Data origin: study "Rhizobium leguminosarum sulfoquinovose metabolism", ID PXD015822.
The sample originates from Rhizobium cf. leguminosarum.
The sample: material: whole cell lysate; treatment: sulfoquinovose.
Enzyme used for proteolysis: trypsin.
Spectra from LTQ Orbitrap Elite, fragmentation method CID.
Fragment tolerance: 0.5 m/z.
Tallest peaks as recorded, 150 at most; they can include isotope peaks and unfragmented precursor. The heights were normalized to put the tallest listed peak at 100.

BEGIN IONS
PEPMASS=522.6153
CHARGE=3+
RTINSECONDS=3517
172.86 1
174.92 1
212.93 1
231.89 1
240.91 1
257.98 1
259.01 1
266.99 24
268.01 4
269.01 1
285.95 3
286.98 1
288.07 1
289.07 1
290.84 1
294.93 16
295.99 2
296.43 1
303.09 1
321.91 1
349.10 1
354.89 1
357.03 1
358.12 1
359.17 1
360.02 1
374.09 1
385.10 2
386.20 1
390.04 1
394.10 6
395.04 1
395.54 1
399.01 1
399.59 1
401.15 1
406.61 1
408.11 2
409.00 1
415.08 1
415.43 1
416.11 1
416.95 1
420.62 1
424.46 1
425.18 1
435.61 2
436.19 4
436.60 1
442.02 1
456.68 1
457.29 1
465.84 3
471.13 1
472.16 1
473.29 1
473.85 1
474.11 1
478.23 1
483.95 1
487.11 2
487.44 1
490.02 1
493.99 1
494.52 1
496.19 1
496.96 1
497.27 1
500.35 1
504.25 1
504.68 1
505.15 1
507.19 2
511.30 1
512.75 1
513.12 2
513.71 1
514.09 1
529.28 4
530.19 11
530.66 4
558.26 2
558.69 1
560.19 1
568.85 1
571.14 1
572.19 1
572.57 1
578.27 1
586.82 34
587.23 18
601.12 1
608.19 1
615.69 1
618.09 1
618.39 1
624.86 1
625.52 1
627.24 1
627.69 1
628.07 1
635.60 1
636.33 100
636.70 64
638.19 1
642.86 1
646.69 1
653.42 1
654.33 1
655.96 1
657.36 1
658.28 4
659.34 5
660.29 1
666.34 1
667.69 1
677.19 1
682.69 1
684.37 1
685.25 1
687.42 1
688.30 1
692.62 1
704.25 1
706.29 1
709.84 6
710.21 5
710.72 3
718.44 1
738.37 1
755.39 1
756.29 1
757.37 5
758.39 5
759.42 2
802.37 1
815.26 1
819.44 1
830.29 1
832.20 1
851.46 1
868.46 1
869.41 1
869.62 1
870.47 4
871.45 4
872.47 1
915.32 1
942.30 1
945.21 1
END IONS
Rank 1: FFVLEDQEAALKR
Estimated confidence: 99%
Modifications: none | Precursor error: -0.6 ppm | Intensity explained: 38% | Bond coverage: 5 of 12 | Neutral mass: 1564.824 Da | Residues the ladder does not order: D6-R13
Ions assigned:
  636.70 y11 2+
  586.82 y10 2+
  266.99 a2 or y7-NH3 3+
  294.93 b2
  530.19 y9 2+
  709.84 y12 2+
  394.10 b3
  465.84 y8 2+
  395.04 b3 isotope